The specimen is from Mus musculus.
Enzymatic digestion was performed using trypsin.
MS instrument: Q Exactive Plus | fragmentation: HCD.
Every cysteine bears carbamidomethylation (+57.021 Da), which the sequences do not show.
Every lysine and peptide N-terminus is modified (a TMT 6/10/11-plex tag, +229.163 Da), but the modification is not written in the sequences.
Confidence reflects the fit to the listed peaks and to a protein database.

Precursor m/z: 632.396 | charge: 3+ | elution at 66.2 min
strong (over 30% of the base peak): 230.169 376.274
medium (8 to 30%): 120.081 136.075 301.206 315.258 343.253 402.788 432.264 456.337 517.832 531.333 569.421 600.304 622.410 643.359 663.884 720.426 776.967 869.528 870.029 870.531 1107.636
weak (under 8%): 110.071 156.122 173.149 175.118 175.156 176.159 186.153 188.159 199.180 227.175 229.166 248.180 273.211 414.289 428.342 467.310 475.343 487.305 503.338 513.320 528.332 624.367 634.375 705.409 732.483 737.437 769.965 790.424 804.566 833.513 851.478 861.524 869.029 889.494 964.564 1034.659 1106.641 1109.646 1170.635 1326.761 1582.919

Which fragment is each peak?
y1: 376.274
y3: 804.566
y3^2+: 402.788
y4^2+: 467.310
y5: 1034.659
y5^2+: 517.832
y7: 1326.761
y7^2+: 663.884
y8^2+: 720.426
y9^2+: 776.967
b1: 343.253
b2: 456.337
b3: 569.421
b4: 732.483
b5: 861.524
a1: 315.258
a2: 428.342
imm(Y): 136.075
cleaved tag: 230.169

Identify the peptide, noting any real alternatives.
LLIYETEAKK (99%)